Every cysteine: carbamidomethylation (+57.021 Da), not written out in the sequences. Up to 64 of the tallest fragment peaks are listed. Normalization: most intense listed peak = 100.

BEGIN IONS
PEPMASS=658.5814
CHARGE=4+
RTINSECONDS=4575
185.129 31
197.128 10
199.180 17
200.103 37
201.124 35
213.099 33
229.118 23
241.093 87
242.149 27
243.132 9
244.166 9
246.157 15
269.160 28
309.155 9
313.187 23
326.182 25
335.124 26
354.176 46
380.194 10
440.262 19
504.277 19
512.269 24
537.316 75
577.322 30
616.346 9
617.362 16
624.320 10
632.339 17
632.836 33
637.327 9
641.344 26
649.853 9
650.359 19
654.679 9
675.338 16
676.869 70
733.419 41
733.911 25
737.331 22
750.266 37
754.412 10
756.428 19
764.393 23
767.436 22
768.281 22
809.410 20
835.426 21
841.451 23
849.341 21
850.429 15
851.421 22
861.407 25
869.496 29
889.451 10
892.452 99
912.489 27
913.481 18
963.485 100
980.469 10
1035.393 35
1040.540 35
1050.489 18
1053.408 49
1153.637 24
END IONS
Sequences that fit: {"[Acetyl]-SNHEEEVADLLAQIQASHITVER": "60%"}
Measured neutral mass: 2630.296 Da
Matched peaks: LAQ internal = 313.19; y4 = 504.28; y9-NH3^2 = 512.27; y10^2 = 577.32; y5 = 617.36; y11-H2O^2 = 632.34; y11-NH3^2 = 632.84; y11^2 = 641.34; y12^2 = 676.87; y13^2 = 733.42; b6-H2O = 750.27; y6 = 754.41; b6 = 768.28; y7 = 841.45; b7-H2O = 849.34; b15-H2O^2 = 851.42; y8 = 912.49; b9-H2O = 1035.39; y9 = 1040.54; b9 = 1053.41; y10 = 1153.64

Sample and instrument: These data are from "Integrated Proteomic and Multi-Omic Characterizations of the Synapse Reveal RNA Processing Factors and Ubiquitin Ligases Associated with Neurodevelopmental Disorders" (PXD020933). Organisms in this study: Homo sapiens and Mus musculus. The enzyme used for digestion was trypsin. Acquired on Q Exactive with HCD.